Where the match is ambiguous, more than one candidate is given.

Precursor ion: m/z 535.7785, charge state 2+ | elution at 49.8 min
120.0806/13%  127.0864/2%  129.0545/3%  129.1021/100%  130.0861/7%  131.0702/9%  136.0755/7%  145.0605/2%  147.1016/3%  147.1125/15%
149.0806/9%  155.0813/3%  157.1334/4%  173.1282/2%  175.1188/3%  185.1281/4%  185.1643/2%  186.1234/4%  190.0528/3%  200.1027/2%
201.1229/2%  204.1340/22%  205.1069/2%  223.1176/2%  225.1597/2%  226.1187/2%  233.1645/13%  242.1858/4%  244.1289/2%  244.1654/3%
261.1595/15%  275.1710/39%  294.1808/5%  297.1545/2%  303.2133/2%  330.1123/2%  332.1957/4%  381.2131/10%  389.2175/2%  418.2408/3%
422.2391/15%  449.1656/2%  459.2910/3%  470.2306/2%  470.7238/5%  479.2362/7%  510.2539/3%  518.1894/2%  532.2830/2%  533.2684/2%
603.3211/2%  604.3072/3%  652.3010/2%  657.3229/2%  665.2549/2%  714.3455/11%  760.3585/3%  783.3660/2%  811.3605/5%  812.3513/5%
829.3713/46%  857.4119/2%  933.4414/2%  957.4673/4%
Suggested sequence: LKN[Deamidated]GFESFK (near certain, 99%)
Monoisotopic mass: 1069.5444 Da
Explained intensity: 53%
Bond coverage: 8 of 8
Order taken from the database: none
Fragment annotation: imm F (120.0806), y_1-H2O (129.1021), y_1-NH3 (130.0861), y_1 (147.1125), b_2-NH3 (225.1597), b_2 (242.1858), y_2 (294.1808), y_3 (381.2131), int(N[Deamidated]GFE) (449.1656), y_8-H2O++ (470.2306), y_8-NH3++ (470.7238), y_8++ (479.2362), y_4 (510.2539), y_5 (657.3229), y_6 (714.3455), y_7-H2O (811.3605), y_7-NH3 (812.3513), y_7 (829.3713), y_8 (957.4673)

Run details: Sample from Marchantia polymorpha. The proteins were cleaved with trypsin. Data were collected with HCD fragmentation on Orbitrap Exploris 480.